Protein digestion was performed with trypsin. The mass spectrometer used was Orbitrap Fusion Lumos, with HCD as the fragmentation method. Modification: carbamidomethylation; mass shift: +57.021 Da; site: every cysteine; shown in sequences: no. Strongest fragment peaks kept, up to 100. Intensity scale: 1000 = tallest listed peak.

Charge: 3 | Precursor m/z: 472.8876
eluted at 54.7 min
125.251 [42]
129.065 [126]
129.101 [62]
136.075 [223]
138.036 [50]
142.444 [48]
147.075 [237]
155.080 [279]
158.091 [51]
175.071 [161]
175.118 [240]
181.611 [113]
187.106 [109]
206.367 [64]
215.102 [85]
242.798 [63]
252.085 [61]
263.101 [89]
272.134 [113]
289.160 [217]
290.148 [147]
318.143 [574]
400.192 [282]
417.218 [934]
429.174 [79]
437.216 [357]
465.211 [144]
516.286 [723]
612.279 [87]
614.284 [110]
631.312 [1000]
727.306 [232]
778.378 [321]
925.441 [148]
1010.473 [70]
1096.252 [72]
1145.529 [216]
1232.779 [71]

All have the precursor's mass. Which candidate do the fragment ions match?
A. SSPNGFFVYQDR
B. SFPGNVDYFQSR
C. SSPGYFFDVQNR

Select C (SSPGYFFDVQNR).

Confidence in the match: 99%
Fragment matches: imm. Y 136.075; a2 147.075; int(PG) 155.080; y1-NH3 158.091; b2 175.071; y1 175.118; int(DV-CO) 187.106; int(DV) 215.102; int(FD) 263.101; y2-NH3 272.134; y2 289.160; int(PGY) 318.143; y3-NH3 400.192; y3 417.218; int(PGYF) 465.211; y4 516.286; int(PGYFF) 612.279; y5-NH3 614.284; y5 631.312; int(PGYFFD) 727.306; y6 778.378; y7 925.441; y9 1145.529